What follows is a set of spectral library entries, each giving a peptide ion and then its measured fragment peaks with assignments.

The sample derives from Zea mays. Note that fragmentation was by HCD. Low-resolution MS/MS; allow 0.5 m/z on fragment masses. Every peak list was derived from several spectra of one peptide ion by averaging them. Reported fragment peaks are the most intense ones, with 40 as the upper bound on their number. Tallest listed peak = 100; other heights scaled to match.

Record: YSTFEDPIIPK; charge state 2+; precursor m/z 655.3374
mz[120.13]=16 = immonium F; mz[129.15]=30 = y1-18;
mz[130.15]=10; mz[136.05]=66;
mz[147.08]=16 = y1; mz[169.11]=11;
mz[171.10]=53; mz[183.07]=12;
mz[199.11]=47; mz[211.06]=16;
mz[221.04]=22; mz[223.10]=26 = a2;
mz[226.09]=13 = y2-18; mz[233.15]=18 = b2-18;
mz[244.13]=80 = y2; mz[245.14]=15;
mz[249.06]=14; mz[251.05]=11 = b2;
mz[256.12]=77; mz[257.05]=10;
mz[324.12]=10 = a3; mz[326.12]=12;
mz[327.17]=33; mz[334.08]=15 = b3-18;
mz[355.03]=12; mz[357.12]=13 = y3;
mz[455.13]=10; mz[478.89]=11;
mz[567.32]=28 = y5; mz[568.30]=17;
mz[682.33]=12 = y6; mz[697.34]=15;
mz[760.35]=19; mz[811.43]=16 = y7;
mz[956.50]=100; mz[957.50]=47;
mz[958.49]=12 = y8; mz[1059.58]=11 = y9;
mz[1112.60]=15; mz[1113.56]=11
Probability correct: 99%

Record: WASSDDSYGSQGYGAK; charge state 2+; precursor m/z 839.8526
mz[129.03]=21; mz[130.04]=62;
mz[132.11]=15; mz[135.98]=17 = immonium Y;
mz[147.16]=21 = y1; mz[158.14]=60;
mz[159.06]=100; mz[170.14]=18;
mz[175.00]=26; mz[185.15]=16;
mz[213.19]=34; mz[230.12]=57 = a2;
mz[241.12]=36; mz[258.07]=41 = b2;
mz[275.20]=33 = y3; mz[328.11]=15;
mz[455.37]=17; mz[495.26]=52 = y5;
mz[534.24]=16; mz[606.37]=25 = y6-17;
mz[623.48]=18 = y6; mz[627.16]=20;
mz[710.50]=22 = y7; mz[711.53]=15;
mz[743.57]=40; mz[744.48]=16;
mz[767.42]=81 = y8; mz[768.64]=29;
mz[822.51]=17; mz[930.52]=50 = y9;
mz[931.51]=18 = y9 isotope; mz[1017.58]=58 = y10;
mz[1018.47]=20 = y10 isotope; mz[1132.60]=33 = y11;
mz[1133.62]=17 = y11 isotope; mz[1247.59]=29 = y12;
mz[1334.61]=29 = y13; mz[1421.60]=70 = y14;
mz[1422.62]=46 = y14 isotope; mz[1492.72]=16 = y15
Probability correct: 99%

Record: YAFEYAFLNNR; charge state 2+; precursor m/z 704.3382
mz[159.02]=42; mz[204.14]=15;
mz[516.27]=32 = y4; mz[664.33]=27;
mz[682.55]=50; mz[734.38]=82 = y6;
mz[735.40]=37 = y6 isotope; mz[897.44]=100 = y7;
mz[898.43]=52 = y7 isotope; mz[1026.46]=57 = y8;
mz[1173.46]=44 = y9; mz[1174.51]=38 = y9 isotope
Probability correct: 99%

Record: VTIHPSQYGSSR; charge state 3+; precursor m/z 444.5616
mz[129.34]=20; mz[136.11]=29 = immonium Y;
mz[147.19]=6; mz[157.19]=5 = y1-18;
mz[158.18]=6 = y1-17; mz[166.14]=12;
mz[173.21]=14 = a2; mz[175.24]=14 = y1;
mz[185.16]=7; mz[187.24]=16;
mz[201.21]=8 = b2; mz[215.25]=9;
mz[223.28]=6; mz[232.27]=59;
mz[234.23]=11; mz[235.20]=16;
mz[251.21]=17; mz[290.28]=7;
mz[334.29]=9; mz[349.31]=8 = y3;
mz[352.31]=24; mz[406.31]=35 = y4;
mz[407.29]=5 = y4 isotope; mz[423.35]=5 = a4;
mz[427.31]=5; mz[441.39]=7 = y8^2+;
mz[451.38]=9 = b4; mz[500.81]=14 = y9-18^2+;
mz[501.45]=6; mz[509.90]=11 = y9^2+;
mz[569.38]=25 = y5; mz[570.37]=5;
mz[680.42]=16 = y6-17; mz[697.44]=8 = y6;
mz[763.54]=5 = b7; mz[784.49]=15 = y7;
mz[863.52]=9 = y8-18; mz[864.53]=13 = y8-17;
mz[881.52]=100 = y8; mz[882.47]=30 = y8 isotope
Probability correct: 99%

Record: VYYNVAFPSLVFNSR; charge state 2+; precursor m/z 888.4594
mz[136.03]=32 = immonium Y; mz[175.17]=8 = y1;
mz[214.11]=6; mz[227.25]=6;
mz[235.16]=17 = a2; mz[263.19]=15 = b2;
mz[272.19]=12; mz[278.19]=17;
mz[286.25]=6; mz[298.17]=7;
mz[377.25]=11; mz[441.24]=9;
mz[482.28]=6; mz[495.35]=6;
mz[512.32]=6 = a4; mz[523.34]=11 = y4;
mz[540.35]=11 = b4; mz[559.40]=6;
mz[594.31]=8; mz[598.32]=32;
mz[622.38]=10 = y5 or b5-17; mz[672.48]=13;
mz[700.35]=8; mz[822.67]=6 = y7;
mz[884.56]=38; mz[885.57]=8;
mz[919.59]=100 = y8; mz[920.57]=27 = y8 isotope;
mz[1019.64]=8; mz[1031.66]=20;
mz[1066.65]=44 = y9; mz[1067.66]=19 = y9 isotope;
mz[1084.06]=10; mz[1137.71]=79 = y10;
mz[1138.66]=30 = y10 isotope; mz[1140.70]=13;
mz[1235.71]=6 = b11-18; mz[1236.76]=18 = y11;
mz[1350.77]=14 = y12; mz[1513.86]=6 = y13
Probability correct: 99%

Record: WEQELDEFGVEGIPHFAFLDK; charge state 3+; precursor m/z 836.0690
mz[136.05]=8; mz[229.20]=8;
mz[245.13]=13 = y2-17; mz[316.21]=18 = b2;
mz[375.31]=7 = y3; mz[427.28]=8 = b3-17;
mz[444.31]=11 = b3; mz[453.30]=6;
mz[469.29]=7; mz[522.37]=10 = y4;
mz[574.38]=6; mz[580.35]=3;
mz[593.41]=13 = y5; mz[594.38]=5 = y5 isotope;
mz[597.38]=5; mz[601.36]=5;
mz[641.50]=3; mz[740.52]=19 = y6;
mz[744.50]=4; mz[828.54]=14;
mz[829.52]=7; mz[847.51]=4;
mz[877.63]=9 = y7; mz[911.69]=3;
mz[956.56]=7 = y8-18; mz[957.58]=4;
mz[974.60]=100 = y8; mz[975.56]=44 = y8 isotope;
mz[1086.76]=7; mz[1087.73]=12 = y9;
mz[1117.55]=5 = b9-17; mz[1273.73]=20 = y11;
mz[1372.82]=4 = y12; mz[1429.86]=13 = y13;
mz[1430.88]=9 = y13 isotope
Probability correct: 99%